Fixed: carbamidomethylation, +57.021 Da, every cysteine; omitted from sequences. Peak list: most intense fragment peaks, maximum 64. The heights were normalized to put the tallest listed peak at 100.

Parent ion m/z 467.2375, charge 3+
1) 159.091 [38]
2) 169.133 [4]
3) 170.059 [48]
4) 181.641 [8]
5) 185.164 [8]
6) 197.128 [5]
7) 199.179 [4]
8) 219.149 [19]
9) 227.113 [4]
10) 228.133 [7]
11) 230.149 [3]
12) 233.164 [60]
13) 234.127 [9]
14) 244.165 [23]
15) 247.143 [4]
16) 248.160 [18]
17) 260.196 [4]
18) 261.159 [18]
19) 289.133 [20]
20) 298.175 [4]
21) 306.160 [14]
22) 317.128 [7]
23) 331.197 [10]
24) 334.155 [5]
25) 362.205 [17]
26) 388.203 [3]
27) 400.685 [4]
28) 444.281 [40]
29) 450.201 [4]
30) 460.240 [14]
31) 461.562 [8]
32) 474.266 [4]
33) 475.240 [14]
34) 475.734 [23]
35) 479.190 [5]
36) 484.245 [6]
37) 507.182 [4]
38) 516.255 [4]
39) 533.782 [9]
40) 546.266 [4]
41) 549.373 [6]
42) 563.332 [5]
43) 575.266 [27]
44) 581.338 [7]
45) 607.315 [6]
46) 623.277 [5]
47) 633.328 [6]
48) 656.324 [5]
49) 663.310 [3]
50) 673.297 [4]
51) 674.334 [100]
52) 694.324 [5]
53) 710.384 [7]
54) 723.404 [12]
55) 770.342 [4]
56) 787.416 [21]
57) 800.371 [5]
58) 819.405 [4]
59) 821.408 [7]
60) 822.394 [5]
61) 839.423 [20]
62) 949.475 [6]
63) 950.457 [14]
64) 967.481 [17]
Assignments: 159.091 -> imm. W, 230.149 -> y2-H2O, 248.160 -> y2, 298.175 -> int. PVT, 306.160 -> a2, 334.155 -> b2, 444.281 -> y4, 461.562 -> p-NH3+++, 475.240 -> y8-H2O++, 475.734 -> y8-NH3++, 484.245 -> y8++, 533.782 -> y9++, 563.332 -> y5-H2O, 581.338 -> y5, 607.315 -> y10++, 673.297 -> b5-NH3, 710.384 -> y6, 821.408 -> y7-H2O, 822.394 -> y7-NH3, 839.423 -> y7, 949.475 -> y8-H2O, 950.457 -> y8-NH3, 967.481 -> y8
Ranking: {"WFVQEEHPVTK": "confident"}
Monoisotopic mass: 1398.6932 Da | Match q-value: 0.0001 | Protein: Oxysterol-binding protein homolog 1 (SWH1, P35845) | Species: Saccharomyces cerevisiae | Stretches of unproven order: P8-V9, T10-K11

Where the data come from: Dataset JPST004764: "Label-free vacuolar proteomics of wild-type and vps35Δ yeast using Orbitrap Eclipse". The analysed material came from Saccharomyces cerevisiae. Conditions of this sample: strain: BY4741; material: isolated vacuoles; genotype: vps35 deletion; time: stationary phase. Peptides were generated by digestion with trypsin. The mass spectrometer used was Orbitrap Eclipse, with HCD as the fragmentation method.